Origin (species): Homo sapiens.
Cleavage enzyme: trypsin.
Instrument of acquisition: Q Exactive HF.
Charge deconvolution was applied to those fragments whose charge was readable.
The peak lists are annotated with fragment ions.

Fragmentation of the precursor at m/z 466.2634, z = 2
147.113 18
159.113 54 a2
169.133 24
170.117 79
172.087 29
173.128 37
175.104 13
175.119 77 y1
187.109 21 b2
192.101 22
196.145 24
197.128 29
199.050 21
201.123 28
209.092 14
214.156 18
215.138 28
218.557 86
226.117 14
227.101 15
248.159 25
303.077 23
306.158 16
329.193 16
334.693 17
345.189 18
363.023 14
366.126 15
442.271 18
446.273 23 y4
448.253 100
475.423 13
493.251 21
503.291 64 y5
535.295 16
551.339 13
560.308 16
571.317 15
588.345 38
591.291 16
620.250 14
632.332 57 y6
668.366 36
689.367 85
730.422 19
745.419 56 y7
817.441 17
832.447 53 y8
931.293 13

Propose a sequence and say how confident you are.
{"VSLEGGTLR": "99%"}